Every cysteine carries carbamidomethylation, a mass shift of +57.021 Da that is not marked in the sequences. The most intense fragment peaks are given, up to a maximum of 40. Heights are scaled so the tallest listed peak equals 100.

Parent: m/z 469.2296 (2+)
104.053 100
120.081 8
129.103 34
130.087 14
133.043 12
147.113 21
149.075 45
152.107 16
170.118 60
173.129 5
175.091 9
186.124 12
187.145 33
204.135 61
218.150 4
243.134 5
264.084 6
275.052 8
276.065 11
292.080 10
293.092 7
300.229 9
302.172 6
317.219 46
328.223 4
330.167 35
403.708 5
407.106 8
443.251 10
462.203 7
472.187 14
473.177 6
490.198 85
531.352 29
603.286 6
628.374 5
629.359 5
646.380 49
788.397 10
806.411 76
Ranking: {"MCDK[hydroxyisobutyryl]LGK": "fairly high"}
Modifications: hydroxyisobutyrylation on K4; Formula: C38H68N10O13S2; Calculated monoisotopic mass: 936.4409 Da; Precursor error: +4.0 ppm; Intensity explained: 75%; Backbone bonds with an ion: 6 of 6; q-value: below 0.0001; Precursor neutral mass: 936.445 Da
Assigned peaks: y1 +K = 147.113, y2 +G = 204.135, y3 +L = 317.219, y4 +K[hydroxyisobutyryl] = 531.352, y5 +D = 646.380, y6 +C = 806.411, y6^2 = 403.708, b2 +MC = 292.080, b3 +D = 407.106, y1-18 = 129.103, y1-17 = 130.087, y2-18 = 186.124, y5-18 = 628.374, y5-17 = 629.359, y6-18 = 788.397, a2 = 264.084, internal-CD = 276.065, internal-K[hydroxyisobutyryl]L-28 = 300.229, internal-DK[hydroxyisobutyryl]-28 = 302.172, internal-K[hydroxyisobutyryl]L = 328.223, internal-DK[hydroxyisobutyryl] = 330.167, internal-DK[hydroxyisobutyryl]L = 443.251, internal-CDK[hydroxyisobutyryl] = 490.198, internal-CDK[hydroxyisobutyryl]L = 603.286, imm. M = 104.053, imm. C(cam) = 133.043

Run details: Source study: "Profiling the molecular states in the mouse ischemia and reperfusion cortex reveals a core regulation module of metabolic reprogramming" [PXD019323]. The sample was sourced from Mus musculus. Digestion enzyme: trypsin. Instrument: Q Exactive Plus, HCD.